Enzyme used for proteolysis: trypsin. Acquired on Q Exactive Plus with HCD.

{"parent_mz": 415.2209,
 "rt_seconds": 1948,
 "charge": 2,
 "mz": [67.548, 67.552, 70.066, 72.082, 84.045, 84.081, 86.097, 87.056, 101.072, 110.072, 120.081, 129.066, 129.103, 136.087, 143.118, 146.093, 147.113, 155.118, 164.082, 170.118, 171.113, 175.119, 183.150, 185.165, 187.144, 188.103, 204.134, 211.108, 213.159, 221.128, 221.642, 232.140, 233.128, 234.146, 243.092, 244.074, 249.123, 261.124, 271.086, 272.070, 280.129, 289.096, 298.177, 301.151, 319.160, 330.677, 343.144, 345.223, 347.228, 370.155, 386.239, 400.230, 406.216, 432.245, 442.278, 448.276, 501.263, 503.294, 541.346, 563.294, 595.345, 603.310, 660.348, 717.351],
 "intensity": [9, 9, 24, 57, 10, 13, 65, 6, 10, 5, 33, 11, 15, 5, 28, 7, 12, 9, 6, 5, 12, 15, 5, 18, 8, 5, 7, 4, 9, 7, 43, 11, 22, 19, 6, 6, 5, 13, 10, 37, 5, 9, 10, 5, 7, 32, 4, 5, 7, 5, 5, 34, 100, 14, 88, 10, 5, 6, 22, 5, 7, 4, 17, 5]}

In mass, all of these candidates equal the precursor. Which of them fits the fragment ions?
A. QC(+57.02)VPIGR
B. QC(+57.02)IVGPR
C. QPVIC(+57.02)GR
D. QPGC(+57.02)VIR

The answer is A.

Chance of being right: 99%
Fragment ions: 175.119 -> y1, 232.140 -> y2, 345.223 -> y3, 442.278 -> y4, 221.642 -> y4^2+, 541.346 -> y5, 289.096 -> b2, 271.086 -> b2-H2O, 272.070 -> b2-NH3, 370.155 -> b3-H2O, 101.072 -> a1, 406.216 -> p-H2O^2+, 143.118 -> internal-IG-CO, 171.113 -> internal-IG, 70.066 -> imm P, 72.082 -> imm V, 84.045 -> imm Q-NH3, 86.097 -> imm L/I